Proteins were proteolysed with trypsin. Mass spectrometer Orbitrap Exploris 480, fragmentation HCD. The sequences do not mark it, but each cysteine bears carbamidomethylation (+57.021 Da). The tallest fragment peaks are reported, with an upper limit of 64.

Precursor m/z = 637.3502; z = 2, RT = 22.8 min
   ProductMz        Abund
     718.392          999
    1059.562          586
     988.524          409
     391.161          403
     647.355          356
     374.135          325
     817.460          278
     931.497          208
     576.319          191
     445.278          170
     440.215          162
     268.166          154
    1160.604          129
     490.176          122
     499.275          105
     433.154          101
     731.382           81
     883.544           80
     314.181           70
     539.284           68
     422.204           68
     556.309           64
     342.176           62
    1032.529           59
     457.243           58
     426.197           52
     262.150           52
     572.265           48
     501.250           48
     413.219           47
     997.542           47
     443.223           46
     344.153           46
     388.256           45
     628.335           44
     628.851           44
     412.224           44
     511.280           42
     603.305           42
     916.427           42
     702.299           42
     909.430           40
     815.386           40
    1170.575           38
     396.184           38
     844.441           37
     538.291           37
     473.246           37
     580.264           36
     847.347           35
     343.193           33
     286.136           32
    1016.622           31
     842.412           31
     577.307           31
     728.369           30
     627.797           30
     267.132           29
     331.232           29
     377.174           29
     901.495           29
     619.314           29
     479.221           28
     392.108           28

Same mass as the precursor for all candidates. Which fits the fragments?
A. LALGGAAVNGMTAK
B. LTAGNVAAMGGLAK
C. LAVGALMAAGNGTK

Answer: B
How many b and y ions match? 1 for A, 13 for B and 1 for C.

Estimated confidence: firm
Ion assignments: y8+ = 718.392, y12+ = 1059.562, y11+ = 988.524, y7+ = 647.355, y9+ = 817.460, y10+ = 931.497, y6+ = 576.319, y5+ = 445.278, b5-NH3+ = 440.215, b3-H2O+ = 268.166, y13+ = 1160.604, b6-NH3+ = 539.284, b6+ = 556.309, int. AGNV = 342.176, b5+ = 457.243, y4+ = 388.256, y3+ = 331.232